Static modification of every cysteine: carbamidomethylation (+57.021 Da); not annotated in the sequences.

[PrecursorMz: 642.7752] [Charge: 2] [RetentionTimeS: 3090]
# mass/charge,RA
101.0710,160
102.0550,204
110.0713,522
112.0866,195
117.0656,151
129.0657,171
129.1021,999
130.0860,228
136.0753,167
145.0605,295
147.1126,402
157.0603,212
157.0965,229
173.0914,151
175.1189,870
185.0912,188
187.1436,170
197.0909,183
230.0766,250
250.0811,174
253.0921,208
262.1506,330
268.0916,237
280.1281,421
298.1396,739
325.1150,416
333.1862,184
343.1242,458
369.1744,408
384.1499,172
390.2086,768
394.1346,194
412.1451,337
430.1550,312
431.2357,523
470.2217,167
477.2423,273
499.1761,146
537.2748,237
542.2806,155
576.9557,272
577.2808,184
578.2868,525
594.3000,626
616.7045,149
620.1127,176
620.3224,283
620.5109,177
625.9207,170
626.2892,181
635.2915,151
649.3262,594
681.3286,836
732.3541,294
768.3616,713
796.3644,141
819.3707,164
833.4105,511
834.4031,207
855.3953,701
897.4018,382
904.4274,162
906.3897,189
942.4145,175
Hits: {"[-17.0265]-QSSGSSSSGFGASR": "secure, 99%"}
PTMs: cyclisation to pyroglutamate on the N-terminus
Chemical formula: C50H77N17O23
Calculated mass: 1283.5378 Da
Precursor mass error: -1.5 ppm
Matched intensity: 37%
Bond coverage: 10 of 13
Protein: ATP-dependent RNA helicase DDX3Y (DDX3Y, O15523)
Species: Homo sapiens
Measured neutral mass: 1283.536 Da
Order not fixed by the main ion series: Q1-G4
Peak assignments: y1 (175.1189), y2 (262.1506), y3 (333.1862), y4 (390.2086), y5 (537.2748), y6 (594.3000), y7 (681.3286), y8 (768.3616), y9 (855.3953), y10 (942.4145), b4 (343.1242), b5 (430.1550), b3-H2O (268.0916), b4-H2O (325.1150), b5-H2O (412.1451), b6-H2O (499.1761), imm Q (101.0710), imm R-NH3 (112.0866)

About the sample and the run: Species sampled: Homo sapiens. Sample conditions: strain: primary erythroid progenitor (CFU-E) cells; material: whole cell lysate; clinical group: healthy donor; treatment: unstimulated, growth factor deprived; method: label-free LC-MS/MS, Q Exactive. Proteins were proteolysed with trypsin. The peptide ions were fragmented by HCD.